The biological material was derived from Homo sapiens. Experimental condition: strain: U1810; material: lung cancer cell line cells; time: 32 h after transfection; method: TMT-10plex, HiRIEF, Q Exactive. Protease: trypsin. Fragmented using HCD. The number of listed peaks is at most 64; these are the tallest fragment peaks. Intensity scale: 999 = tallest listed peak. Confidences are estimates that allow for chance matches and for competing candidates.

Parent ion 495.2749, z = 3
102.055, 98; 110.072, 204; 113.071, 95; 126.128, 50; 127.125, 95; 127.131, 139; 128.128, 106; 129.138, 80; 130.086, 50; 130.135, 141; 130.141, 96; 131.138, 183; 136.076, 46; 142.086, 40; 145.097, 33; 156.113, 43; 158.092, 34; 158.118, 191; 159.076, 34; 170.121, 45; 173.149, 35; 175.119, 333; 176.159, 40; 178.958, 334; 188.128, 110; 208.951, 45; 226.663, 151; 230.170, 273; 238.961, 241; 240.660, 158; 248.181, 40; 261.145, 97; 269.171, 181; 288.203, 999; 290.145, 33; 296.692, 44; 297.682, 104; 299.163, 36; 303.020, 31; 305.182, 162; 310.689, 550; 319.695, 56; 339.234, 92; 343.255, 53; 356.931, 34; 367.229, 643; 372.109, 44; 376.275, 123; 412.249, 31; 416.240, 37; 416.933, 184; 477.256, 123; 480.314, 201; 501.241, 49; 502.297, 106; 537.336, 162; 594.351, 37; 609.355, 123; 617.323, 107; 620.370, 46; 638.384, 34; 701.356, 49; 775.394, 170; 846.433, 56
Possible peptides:
1. (+43.01)-HWKLTGTNKSIR (toss-up, 40%)
2. none of these (toss-up, 60%)
Precursor neutral mass: 1482.803 Da
Annotation: 288.203 -> y2, 175.119 -> y1, 110.072 -> H immonium, 158.092 -> y1-NH3